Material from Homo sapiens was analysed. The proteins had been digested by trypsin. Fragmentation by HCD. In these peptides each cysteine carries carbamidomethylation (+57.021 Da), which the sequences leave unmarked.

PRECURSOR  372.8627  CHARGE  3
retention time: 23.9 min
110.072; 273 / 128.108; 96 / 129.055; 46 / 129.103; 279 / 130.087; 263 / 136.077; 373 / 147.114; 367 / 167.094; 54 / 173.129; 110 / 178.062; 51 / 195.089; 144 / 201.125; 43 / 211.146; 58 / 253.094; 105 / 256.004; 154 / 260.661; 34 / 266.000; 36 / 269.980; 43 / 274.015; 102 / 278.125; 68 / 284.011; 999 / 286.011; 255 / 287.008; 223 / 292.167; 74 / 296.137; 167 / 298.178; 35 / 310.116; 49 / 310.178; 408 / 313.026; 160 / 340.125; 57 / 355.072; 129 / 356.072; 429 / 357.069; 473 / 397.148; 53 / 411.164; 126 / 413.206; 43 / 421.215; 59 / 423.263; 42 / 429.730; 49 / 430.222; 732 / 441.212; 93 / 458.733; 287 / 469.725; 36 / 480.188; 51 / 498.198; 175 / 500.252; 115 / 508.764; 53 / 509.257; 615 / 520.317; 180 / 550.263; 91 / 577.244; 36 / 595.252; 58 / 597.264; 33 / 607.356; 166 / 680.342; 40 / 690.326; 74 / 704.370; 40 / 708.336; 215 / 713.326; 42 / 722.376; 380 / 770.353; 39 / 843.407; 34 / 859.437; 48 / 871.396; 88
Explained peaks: 147.114 (y1), 310.178 (y2), 423.263 (y3), 520.317 (y4), 260.661 (y4 2+), 722.376 (y6), 859.437 (y7), 430.222 (y7 2+), 458.733 (y8 2+), 509.257 (y9 2+), 201.125 (b2), 597.264 (b6), 129.103 (y1-H2O), 130.087 (y1-NH3), 292.167 (y2-H2O), 704.370 (y6-H2O), 421.215 (y7-H2O 2+), 500.252 (y9-H2O 2+), 173.129 (a2), 167.094 (int GH-CO), 195.089 (int GH), 211.146 (int PL), 253.094 (int HN[+0.9840]), 278.125 (int TGH-H2O), 296.137 (int TGH), 298.178 (int SPL), 310.116 (int GHN[+0.9840]), 340.125 (int HN[+0.9840]S), 397.148 (int GHN[+0.9840]S), 411.164 (int TGHN[+0.9840]), 413.206 (int N[+0.9840]SPL), 110.072 (H immonium), 136.077 (Y immonium)
Sequence: VTGHN[+0.9840]SPLYK
Posterior probability: 99%
Close rivals: none found
PTMs: deamidation on N5; Formula: C50H77N13O16; From protein: Chitotriosidase-1 (CHIT1, Q13231); Location: 221-230; Organism: Homo sapiens; Observed mass: 1115.566 Da